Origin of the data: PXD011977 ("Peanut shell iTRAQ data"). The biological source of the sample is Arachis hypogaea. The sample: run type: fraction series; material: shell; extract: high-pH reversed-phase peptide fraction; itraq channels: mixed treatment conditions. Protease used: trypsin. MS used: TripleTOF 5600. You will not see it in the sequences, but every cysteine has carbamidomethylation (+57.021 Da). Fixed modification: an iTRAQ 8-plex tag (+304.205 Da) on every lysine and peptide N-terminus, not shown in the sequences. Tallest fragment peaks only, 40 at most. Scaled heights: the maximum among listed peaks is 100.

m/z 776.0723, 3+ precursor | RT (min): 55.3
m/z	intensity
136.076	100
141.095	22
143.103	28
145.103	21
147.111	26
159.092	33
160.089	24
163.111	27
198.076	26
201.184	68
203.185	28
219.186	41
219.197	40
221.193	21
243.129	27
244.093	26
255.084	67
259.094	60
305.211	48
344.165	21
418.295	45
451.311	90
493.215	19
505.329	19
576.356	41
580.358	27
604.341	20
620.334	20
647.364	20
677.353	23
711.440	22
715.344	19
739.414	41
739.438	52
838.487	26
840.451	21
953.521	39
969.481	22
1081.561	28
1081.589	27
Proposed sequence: ISAYVDQYIEEMEK
ID confidence: almost certain
Runners-up: none close
Modifications: only the fixed ones; Formula: C90[13C]14H164N22[15N]2O33S; Calculated monoisotopic mass: 2325.2024 Da; Matched intensity: 41%; Bonds covered: 11 of 13; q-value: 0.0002; Stretches of unproven order: Y8-I9, E11-M12
Fragment matches:
  136.076 imm. Y
  451.311 y1
  739.438 b4
  305.211 tag ion
  418.295 b1
  576.356 b3
  953.521 b6
  580.358 y2
  1081.589 b7
  838.487 b5
  969.481 y5
  840.451 y4
  505.329 b2